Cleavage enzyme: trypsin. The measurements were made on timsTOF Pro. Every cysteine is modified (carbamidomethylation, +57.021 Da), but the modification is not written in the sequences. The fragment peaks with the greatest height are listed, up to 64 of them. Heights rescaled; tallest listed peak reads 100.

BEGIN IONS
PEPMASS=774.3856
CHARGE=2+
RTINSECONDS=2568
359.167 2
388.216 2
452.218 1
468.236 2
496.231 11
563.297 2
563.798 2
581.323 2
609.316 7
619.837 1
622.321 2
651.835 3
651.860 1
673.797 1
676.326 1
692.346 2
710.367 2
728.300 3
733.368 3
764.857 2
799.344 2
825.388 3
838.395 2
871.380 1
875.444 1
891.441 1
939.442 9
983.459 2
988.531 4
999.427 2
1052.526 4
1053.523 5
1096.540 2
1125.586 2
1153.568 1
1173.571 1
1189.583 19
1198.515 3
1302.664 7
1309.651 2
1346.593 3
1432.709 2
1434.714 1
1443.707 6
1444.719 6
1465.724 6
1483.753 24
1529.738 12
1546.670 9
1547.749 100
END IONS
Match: NMLHITDTGIGM[Oxidation]TK
Certainty: 0.90
Modified residues: oxidation on M12 | Formula: C64H110N18O22S2 | Precursor error: +5.4 ppm | Matched intensity: 67% | Observed mass: 1546.757 Da
Assignments:
388.216	y4-CH4SO
452.218	y4
468.236	a4
496.231	b4
581.323	a5
609.316	b5
619.837	y12-CH4SO 2+
622.321	y6
651.835	y12 2+
692.346	b6-H2O
710.367	b6
825.388	b7
838.395	y8
875.444	y9-CH4SO
939.442	y9
983.459	b9
988.531	y10-CH4SO
1052.526	y10
1053.523	y10 iso1
1096.540	b10
1125.586	y11-CH4SO
1153.568	b11
1189.583	y11
1302.664	y12
1547.749	precursor
Another precursor seems to contribute: VTFGAAEAATSDDYK (2+), giving b7 676.326, y7 799.344, y9 999.427, y12 1198.515